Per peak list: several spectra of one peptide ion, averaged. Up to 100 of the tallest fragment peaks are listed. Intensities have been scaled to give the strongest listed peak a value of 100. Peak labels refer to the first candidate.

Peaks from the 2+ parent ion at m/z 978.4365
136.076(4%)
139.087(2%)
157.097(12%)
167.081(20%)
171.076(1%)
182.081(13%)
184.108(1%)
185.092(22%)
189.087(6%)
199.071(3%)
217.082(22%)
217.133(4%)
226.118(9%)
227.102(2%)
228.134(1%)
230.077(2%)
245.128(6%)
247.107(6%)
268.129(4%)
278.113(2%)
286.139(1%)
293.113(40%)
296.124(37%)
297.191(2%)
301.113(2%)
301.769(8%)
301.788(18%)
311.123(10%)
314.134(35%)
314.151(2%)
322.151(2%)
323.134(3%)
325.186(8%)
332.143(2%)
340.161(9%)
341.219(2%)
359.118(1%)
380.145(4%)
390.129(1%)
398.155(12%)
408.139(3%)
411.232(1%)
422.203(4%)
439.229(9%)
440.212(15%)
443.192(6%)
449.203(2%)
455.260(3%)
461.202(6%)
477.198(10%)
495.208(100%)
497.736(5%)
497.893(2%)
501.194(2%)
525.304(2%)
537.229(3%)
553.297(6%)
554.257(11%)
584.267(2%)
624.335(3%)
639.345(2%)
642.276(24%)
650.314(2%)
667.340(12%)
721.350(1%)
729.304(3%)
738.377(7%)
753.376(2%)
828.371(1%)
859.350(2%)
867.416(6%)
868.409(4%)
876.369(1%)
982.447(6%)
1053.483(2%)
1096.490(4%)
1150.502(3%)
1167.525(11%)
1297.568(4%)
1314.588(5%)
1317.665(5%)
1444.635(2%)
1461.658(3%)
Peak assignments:
- y1 +Y, 182.081
- y2 +E, 311.123
- y3 +S, 398.155
- y4 +P, 495.208
- y5 +F, 642.276
- b3 +NPQ, 340.161
- b4 +V, 439.229
- b5 +D, 554.257
- b6 +I, 667.340
- b7 +A, 738.377
- b8 +E, 867.416
- b9 +D, 982.447
- b10 +N, 1096.490
- b11 +A, 1167.525
- b12 +F, 1314.588
- b13 +F, 1461.658
- y2-H2O, 293.113
- y3-H2O, 380.145
- y4-H2O, 477.198
- b3-H2O, 322.151
- b3-NH3, 323.134
- b4-NH3, 422.203
- b5-NH3, 537.229
- b6-NH3, 650.314
- b7-NH3, 721.350
- b11-NH3, 1150.502
- b12-NH3, 1297.568
- b13-NH3, 1444.635
- a2, 184.108
- a4, 411.232
- a6, 639.345
- int PS-CO, 157.097
- int PS-H2O, 167.081
- int PS, 185.092
- int SE-CO, 189.087
- int SE-H2O, 199.071
- int SE, 217.082
- int FP-CO, 217.133
- int PQ, 226.118
- int QV, 228.134
- int DN, 230.077
- int FP, 245.128
- int PSE-H2O, 296.124
- int DNA, 301.113
- int PSE, 314.134
- int PQV, 325.186
- int EDN, 359.118
- int PQVD, 440.212
- int FPSE, 461.202
- int PQVDI, 553.297
- int PQVDIA, 624.335
- immonium Y, 136.076
- b8 M+1, 868.409
Top candidate: NPQVDIAEDNAFFPSEY
Conf.: near certain
Elemental formula: C88H122N20O31; Calculated monoisotopic mass: 1954.8585 Da; Matched intensity: 86%; Bonds covered: 14 of 16; Protein match: Protein/nucleic acid deglycase 1 (hchA, P31658); Protein positions: 8-24; Order not fixed by the main ion series: N1-Q3

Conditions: Sample from Escherichia coli. The data were collected using HCD fragmentation.